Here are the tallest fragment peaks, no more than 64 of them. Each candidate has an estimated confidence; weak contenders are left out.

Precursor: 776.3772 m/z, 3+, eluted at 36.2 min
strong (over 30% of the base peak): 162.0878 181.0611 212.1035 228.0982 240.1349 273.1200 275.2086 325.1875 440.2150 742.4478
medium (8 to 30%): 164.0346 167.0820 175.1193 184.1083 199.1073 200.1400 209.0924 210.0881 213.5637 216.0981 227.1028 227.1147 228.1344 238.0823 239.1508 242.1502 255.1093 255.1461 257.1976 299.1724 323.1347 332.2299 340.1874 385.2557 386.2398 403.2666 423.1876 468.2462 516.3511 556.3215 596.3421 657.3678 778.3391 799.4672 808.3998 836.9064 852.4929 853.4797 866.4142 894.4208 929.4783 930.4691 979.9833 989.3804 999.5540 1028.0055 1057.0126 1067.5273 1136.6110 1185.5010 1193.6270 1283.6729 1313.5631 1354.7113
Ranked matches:
1. (cam)-SQPNLDTC(cam)AFHEQPELQKK, 0.75
Assignments: b2-H2O (255.1093), y2-H2O (257.1976), b2 (273.1200), y2 (275.2086), int PNL (325.1875), int PEL (340.1874), y3-H2O (385.2557), y3-NH3 (386.2398), y3 (403.2666), int PNLD (440.2150), int QPEL (468.2462), y4 (516.3511), int PELQK (596.3421), y6 (742.4478), y13^2+ (808.3998), y7-H2O (852.4929), y7-NH3 (853.4797), y8 (999.5540), y17^2+ (1028.0055), y9 (1136.6110), y10 (1283.6729), y11 (1354.7113)

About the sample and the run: The material is from Homo sapiens. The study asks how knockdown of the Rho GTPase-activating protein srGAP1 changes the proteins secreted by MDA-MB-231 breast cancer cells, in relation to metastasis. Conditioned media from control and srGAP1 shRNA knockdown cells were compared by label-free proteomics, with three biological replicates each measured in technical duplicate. Experimental condition: strain: MDA-MB-231; material: conditioned medium (secretome); health: breast cancer; time: 48 h conditioning. Protein digestion was performed with trypsin. Recorded on Q Exactive HF.